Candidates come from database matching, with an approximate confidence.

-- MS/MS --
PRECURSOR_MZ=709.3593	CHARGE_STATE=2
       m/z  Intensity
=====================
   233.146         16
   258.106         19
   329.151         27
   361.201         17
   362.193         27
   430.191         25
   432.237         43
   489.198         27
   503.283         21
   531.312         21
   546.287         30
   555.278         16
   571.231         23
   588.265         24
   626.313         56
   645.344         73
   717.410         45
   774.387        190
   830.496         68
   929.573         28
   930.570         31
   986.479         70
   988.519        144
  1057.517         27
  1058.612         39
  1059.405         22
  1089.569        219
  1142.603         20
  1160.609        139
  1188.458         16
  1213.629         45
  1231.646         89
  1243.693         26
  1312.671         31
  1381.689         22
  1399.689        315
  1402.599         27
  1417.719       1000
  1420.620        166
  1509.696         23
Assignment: DAAATK(hib)ENVAWR
Match probability: 90%
Other candidates: -
Mods: hydroxyisobutyrylation on K6 | Theoretical neutral mass: 1416.6997 Da | Precursor mass error: +3.0 ppm | Explained intensity: 37% | Protein's organism: Mus musculus | Residues whose order the peaks leave open: D1-A2, W11-R12
Assignments:
258.106  b3
329.151  b4
361.201  y2
430.191  b5
432.237  y3
531.312  y4
626.313  b6-H2O
645.344  y5
774.387  y6
986.479  b9
988.519  y7
1057.517  b10
1089.569  y8
1142.603  y9-H2O
1160.609  y9
1213.629  y10-H2O
1231.646  y10

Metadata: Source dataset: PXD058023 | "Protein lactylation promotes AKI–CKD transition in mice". Source species: Mus musculus. Recorded for this sample: material: kidney. The protease here was trypsin. Acquisition instrument: timsTOF Pro. The software merged each recognised isotope cluster into one peak at charge 1.